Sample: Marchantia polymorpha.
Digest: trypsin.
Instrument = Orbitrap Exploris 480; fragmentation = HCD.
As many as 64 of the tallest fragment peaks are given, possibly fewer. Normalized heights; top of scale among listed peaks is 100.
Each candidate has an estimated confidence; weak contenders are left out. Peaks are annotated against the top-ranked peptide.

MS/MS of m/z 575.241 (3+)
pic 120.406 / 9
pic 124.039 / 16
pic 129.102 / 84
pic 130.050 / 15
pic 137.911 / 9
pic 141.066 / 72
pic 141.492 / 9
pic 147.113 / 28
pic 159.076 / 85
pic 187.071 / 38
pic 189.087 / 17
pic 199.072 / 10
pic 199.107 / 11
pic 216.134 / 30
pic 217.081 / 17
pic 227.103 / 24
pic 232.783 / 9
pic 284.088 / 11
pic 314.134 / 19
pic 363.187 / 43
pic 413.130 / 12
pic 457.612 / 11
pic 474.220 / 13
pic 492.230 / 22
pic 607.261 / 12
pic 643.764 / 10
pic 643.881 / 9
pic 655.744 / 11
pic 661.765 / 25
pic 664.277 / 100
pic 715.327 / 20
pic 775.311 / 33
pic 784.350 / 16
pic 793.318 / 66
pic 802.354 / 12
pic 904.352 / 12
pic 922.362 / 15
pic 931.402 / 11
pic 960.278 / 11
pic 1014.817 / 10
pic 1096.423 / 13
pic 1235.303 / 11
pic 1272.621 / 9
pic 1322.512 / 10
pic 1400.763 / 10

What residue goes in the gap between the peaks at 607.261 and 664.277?
Peak-to-peak difference 57.016; matches glycine (G), residue mass 57.021.

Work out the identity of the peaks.
- 147.11: y1
- 363.19: y3
- 492.23: y4
- 607.26: y5
- 664.28: y6
- 793.32: y7
- 922.36: y8
- 1096.42: y10
- 1322.51: y12
- 661.77: y12^2+
- 187.07: b2
- 715.33: b7
- 802.35: b8
- 931.40: b9
- 129.10: y1-18
- 474.22: y4-18
- 775.31: y7-18
- 904.35: y8-18
- 784.35: b8-18
- 159.08: a2
- 189.09: internal ES-28
- 199.07: internal ES-18
- 199.11: internal PE-28
- 216.13: internal SK
- 217.08: internal ES
- 227.10: internal PE
- 314.13: internal PES

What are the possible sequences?
* GESKPESSEEGDESEK - 0.99

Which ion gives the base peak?
m/z 664.277 is labelled y6, which refers to the last 6 residues (GDESEK), charge 1+.

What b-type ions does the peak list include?
b2, b7, b8 and b9.

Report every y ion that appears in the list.
y1, y3, y4, y5, y6, y7, y8, y10 and y12.

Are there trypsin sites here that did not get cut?
No site was missed.